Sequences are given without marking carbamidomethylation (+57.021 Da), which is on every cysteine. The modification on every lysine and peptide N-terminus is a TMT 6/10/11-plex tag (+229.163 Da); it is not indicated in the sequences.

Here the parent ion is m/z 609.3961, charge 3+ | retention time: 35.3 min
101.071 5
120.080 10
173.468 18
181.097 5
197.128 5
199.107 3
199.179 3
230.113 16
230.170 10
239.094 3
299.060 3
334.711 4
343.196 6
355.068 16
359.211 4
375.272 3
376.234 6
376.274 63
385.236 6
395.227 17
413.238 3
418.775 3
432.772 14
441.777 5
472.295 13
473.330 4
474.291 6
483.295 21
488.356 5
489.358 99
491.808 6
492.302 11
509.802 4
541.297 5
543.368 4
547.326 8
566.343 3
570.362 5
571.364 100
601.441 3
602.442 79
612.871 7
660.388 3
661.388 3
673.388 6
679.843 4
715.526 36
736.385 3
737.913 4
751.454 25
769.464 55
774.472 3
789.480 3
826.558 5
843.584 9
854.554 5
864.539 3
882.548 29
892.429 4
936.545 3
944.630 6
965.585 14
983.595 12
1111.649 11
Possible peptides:
  ELVPTLTQLLIK - secure
Mods: only the fixed ones; Elemental formula: C80[13C]8H154N16[15N]2O22; Precursor error: -1.6 ppm; Stretches of unproven order: P4-T5
Peaks accounted for:
101.071 Imm-Q
181.097 internal-PT-H2O
197.128 internal-VP
199.107 internal-PT
230.113 internal-TQ
230.170 intact tag
343.196 internal-LTQ
359.211 b1
376.274 y1
413.238 internal-PTLT
472.295 b2
489.358 y2
541.297 internal-PTLTQ
543.368 a3
571.364 b3
602.442 y3
715.526 y4
751.454 b5-H2O
769.464 b5
826.558 y5-NH3
843.584 y5
854.554 a6
864.539 b6-H2O
882.548 b6
944.630 y6
965.585 b7-H2O
983.595 b7
1111.649 b8

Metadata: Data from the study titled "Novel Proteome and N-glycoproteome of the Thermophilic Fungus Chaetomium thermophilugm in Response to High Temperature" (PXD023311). Biological source: Thermochaetoides thermophila. Sample conditions: strain: CGMCC 3.17990; material: mycelium; medium: CCM medium; time: 3 days growth; temperature: 30, 50 and 55 °C mixed in one TMT set; fraction: 11. The peptides come from proteins digested with trypsin. Instrument and fragmentation method: Q Exactive Plus, HCD.